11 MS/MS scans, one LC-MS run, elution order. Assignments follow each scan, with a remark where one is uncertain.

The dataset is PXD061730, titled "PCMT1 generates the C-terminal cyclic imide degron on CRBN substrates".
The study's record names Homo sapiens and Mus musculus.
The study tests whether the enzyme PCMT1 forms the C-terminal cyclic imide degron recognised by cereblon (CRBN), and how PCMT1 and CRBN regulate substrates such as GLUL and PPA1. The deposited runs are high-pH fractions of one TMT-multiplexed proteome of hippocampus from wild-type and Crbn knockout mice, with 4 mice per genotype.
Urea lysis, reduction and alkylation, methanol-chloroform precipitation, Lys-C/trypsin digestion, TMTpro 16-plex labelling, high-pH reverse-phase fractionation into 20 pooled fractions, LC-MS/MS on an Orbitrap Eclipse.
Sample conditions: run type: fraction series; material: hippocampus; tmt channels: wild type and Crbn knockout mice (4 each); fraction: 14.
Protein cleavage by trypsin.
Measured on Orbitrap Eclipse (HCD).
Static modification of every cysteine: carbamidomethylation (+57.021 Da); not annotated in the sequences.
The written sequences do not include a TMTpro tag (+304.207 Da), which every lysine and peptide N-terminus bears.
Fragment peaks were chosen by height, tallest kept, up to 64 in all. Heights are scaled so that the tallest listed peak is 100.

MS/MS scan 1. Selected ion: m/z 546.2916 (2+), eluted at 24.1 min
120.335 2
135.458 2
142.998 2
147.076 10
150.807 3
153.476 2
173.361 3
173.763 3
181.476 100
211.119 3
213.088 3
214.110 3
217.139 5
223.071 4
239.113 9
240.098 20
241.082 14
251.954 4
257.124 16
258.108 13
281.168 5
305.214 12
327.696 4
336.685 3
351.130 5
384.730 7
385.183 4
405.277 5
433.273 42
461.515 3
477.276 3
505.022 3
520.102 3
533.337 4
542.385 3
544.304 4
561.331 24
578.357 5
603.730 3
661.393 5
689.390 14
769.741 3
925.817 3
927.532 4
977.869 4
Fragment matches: none
Peptide: no confident match

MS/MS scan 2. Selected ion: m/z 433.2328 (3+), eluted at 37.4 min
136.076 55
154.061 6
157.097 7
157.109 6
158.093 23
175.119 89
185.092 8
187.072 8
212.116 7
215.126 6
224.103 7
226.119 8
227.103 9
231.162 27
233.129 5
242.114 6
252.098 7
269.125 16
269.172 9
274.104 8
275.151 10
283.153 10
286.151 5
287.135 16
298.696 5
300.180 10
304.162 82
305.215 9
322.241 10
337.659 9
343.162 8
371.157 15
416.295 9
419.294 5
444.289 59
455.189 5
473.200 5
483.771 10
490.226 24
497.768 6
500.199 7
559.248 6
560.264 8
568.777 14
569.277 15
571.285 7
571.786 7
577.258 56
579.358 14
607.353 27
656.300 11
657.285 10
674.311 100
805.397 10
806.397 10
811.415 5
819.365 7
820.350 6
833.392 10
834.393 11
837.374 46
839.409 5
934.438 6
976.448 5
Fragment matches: y1 +R = 175.119, y2 +E = 304.162, y4 +GE = 490.226, y5 +S = 577.258, y6 +P = 674.311, y6²⁺ = 337.659, y7 +Y = 837.374, b1²⁺ +R = 231.162, b6²⁺ = 497.768, y1-H2O = 157.109, y1-NH3 = 158.093, y2-H2O = 286.151, y2-NH3 = 287.135, y4-NH3 = 473.200, y5-H2O = 559.248, y6-H2O = 656.300, y6-NH3 = 657.285, y7-H2O = 819.365, y7-NH3 = 820.350, b2-NH3 = 607.353, int. PS-CO = 157.097, int. PS = 185.092, int. GE = 187.072, int. PSG-H2O = 224.103, int. PSG = 242.114, int. SGE = 274.104, int. PSGE = 371.157, int. PSGEE = 500.199, imm. Y = 136.076, tag ion = 305.215
Peptide: RYPSGEER - 95%
Error: +1.4 ppm
Order not shown by the fragments: G5-E6

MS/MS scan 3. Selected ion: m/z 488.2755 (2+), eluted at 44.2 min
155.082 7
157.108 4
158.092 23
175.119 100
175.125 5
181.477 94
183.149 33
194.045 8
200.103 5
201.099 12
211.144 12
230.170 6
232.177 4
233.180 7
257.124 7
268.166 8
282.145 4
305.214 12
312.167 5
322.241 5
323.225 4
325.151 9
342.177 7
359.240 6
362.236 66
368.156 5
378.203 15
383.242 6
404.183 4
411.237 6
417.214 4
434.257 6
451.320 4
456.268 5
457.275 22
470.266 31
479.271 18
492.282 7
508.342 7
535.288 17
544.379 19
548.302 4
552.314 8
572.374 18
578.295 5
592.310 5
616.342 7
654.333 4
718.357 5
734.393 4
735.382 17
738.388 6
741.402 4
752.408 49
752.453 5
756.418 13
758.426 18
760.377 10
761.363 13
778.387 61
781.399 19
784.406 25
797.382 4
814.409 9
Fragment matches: none
Peptide: no reliable match

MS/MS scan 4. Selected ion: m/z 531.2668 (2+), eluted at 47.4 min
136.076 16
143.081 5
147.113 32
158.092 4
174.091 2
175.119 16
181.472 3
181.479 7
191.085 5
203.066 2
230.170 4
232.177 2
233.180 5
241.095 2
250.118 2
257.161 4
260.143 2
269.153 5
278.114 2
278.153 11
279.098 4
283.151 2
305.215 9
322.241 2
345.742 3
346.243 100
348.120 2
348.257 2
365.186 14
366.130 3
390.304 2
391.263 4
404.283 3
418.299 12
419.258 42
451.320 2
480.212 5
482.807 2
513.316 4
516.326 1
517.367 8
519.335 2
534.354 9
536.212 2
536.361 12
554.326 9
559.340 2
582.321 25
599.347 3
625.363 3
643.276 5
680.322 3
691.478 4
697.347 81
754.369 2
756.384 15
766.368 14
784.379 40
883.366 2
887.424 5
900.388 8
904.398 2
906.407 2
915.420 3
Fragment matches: none
Peptide: not identified

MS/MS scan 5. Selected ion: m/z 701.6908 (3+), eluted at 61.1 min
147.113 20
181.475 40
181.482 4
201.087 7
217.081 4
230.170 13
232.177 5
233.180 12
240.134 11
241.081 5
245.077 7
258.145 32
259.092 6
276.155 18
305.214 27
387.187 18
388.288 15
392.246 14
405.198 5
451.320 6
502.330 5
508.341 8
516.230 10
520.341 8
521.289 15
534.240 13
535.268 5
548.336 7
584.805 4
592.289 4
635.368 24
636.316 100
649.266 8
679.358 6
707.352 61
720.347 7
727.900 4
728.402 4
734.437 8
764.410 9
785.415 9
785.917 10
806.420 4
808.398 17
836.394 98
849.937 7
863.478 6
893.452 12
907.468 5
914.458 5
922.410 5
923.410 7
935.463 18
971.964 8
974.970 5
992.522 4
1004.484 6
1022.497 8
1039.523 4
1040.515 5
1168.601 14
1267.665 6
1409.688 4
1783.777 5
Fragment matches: none
Peptide: unassigned

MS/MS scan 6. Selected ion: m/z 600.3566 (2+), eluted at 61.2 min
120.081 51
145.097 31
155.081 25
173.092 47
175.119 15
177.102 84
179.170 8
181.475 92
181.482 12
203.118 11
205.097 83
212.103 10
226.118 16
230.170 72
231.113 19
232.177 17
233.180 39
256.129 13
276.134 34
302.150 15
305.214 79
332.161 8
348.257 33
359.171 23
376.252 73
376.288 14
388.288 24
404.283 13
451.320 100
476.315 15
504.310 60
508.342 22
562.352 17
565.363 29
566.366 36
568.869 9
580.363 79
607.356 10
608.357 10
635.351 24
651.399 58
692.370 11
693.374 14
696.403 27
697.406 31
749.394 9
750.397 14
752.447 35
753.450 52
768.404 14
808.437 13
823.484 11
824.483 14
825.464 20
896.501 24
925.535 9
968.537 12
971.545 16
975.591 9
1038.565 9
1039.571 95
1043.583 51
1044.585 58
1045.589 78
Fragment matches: none
Peptide: not identified

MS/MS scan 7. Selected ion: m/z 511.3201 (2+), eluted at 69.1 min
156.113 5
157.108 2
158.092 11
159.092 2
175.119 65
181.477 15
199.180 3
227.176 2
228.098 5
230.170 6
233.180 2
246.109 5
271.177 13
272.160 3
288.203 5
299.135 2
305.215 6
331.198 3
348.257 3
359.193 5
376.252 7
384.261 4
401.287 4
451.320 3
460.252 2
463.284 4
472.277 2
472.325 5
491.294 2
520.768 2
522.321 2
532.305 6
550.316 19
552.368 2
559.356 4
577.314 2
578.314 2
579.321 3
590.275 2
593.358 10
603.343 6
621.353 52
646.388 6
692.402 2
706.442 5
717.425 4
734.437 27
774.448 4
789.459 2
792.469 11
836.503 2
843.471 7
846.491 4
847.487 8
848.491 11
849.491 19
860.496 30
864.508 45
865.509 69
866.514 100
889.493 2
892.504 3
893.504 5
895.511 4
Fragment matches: y1 +R = 175.119, y2 +L = 288.203, y3 +L = 401.287, y4 +A = 472.325, y5 +S = 559.356, y6 +S = 646.388, b1 +A = 376.252, b2 +S = 463.284, b3 +S = 550.316, b4 +A = 621.353, b5 +L = 734.437, y1-H2O = 157.108, y1-NH3 = 158.092, y2-NH3 = 271.177, y3-NH3 = 384.261, b3-H2O = 532.305, b4-H2O = 603.343, a1 = 348.257, a3 = 522.321, a4 = 593.358, a5 = 706.442, int. SSA-H2O = 228.098, int. SSA = 246.109, int. SAL = 272.160, int. SSAL = 359.193, tag ion = 305.215
Peptide: ASSALLR - 95%
Error: +0.4 ppm
Order not shown by the fragments: none

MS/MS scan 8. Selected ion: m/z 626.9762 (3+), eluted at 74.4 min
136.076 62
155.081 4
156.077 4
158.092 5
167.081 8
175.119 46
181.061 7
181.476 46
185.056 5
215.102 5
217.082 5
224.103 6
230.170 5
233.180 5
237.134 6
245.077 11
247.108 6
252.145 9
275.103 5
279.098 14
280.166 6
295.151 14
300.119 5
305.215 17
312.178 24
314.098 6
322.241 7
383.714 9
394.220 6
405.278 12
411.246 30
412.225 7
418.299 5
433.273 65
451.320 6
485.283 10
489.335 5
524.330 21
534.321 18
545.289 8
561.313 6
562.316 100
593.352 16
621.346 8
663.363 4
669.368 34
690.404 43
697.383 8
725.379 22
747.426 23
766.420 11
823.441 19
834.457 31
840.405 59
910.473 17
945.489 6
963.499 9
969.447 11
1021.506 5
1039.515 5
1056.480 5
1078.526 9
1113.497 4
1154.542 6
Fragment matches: none
Peptide: no reliable match

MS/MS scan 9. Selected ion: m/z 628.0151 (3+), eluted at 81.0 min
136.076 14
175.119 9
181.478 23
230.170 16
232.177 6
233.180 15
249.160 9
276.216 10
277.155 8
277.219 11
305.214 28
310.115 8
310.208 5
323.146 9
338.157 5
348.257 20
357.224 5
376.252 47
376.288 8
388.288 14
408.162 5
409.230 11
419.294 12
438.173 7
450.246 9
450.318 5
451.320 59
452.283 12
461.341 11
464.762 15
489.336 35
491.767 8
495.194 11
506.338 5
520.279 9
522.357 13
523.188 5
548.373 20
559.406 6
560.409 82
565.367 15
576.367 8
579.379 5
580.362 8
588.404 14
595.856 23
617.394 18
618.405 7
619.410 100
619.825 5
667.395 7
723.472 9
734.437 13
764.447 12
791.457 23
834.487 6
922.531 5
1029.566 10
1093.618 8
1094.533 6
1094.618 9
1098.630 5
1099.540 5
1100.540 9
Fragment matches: y1 +K = 451.320, y2 +P = 548.373, b1 +F = 452.283, b2 +I = 565.367, b4²⁺ +HD = 409.230, tag ion = 305.214
Peptide: FIHDQTSSNPK - 65%

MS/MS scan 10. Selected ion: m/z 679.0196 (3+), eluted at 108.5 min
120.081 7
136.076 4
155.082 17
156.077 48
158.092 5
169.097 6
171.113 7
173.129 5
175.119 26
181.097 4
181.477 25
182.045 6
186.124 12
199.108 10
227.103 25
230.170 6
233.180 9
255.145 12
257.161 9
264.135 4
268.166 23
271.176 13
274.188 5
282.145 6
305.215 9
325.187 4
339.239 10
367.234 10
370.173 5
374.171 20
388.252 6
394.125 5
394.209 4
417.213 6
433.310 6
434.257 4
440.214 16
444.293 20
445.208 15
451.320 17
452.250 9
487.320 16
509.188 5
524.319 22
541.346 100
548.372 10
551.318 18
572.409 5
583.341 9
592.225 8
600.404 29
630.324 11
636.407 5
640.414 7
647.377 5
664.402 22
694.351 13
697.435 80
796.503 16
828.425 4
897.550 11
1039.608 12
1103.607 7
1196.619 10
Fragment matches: none
Peptide: unassigned

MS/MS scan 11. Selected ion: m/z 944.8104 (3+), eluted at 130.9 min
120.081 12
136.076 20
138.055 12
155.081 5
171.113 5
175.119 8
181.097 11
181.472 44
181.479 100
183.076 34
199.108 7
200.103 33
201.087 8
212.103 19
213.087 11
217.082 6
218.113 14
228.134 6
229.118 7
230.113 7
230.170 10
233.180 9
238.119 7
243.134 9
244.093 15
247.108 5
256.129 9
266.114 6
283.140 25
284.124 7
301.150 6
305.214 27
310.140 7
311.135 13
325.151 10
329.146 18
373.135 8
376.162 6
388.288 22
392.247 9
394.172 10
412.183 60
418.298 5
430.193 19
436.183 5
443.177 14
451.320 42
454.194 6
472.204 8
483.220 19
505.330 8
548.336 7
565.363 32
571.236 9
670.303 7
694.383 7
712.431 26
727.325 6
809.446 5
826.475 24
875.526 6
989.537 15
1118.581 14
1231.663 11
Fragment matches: none
Peptide: no reliable match